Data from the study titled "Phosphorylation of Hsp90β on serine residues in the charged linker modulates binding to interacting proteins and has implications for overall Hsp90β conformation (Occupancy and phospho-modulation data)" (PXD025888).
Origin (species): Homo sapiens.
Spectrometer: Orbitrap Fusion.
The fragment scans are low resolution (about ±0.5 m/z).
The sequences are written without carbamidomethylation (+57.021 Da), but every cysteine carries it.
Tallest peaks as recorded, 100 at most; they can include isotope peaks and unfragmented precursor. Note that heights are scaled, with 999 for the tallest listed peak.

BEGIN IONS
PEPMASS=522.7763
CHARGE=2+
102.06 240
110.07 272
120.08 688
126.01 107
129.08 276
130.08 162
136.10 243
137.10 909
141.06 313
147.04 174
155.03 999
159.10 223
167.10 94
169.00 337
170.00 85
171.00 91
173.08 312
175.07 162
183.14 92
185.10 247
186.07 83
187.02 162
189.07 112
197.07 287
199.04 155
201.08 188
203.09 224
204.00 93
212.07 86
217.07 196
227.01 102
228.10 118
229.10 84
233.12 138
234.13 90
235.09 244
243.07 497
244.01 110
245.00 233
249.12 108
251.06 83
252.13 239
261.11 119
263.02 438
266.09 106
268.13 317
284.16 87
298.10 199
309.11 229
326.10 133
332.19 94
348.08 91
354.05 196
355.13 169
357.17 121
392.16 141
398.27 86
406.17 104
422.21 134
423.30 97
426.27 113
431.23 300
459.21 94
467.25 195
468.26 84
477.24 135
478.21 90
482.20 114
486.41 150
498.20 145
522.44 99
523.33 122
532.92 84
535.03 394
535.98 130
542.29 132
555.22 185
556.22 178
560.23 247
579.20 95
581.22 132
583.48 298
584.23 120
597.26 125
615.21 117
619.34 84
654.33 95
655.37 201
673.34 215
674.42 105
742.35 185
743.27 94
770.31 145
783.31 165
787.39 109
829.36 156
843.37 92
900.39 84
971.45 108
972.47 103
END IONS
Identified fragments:
y(1): 155.03
y(2): 268.13
y(3): 431.23
y(4): 560.23
y(5): 673.34
y(6): 787.39
b(2): 187.02
y(1)-18: 137.10
b(2)-18: 169.00
b(4)-18: 354.05
b(5)-18: 467.25
a(1): 102.06
a(2): 159.10
Imm-Y: 136.10
b(5)-18 iso1: 468.26
y(5) iso1: 674.42
Peptide matches:
#1 EGANLEYLK(+8.01): high, 99%
Modifications: a heavy SILAC label on K9
Intensity explained: 27%
Cleavages seen: 7 of 8
Protein match: GRIP and coiled-coil domain-containing protein 1 (GCC1, Q96CN9)
Neutral mass: 1043.538 Da
Residues the ladder does not order: E1-G2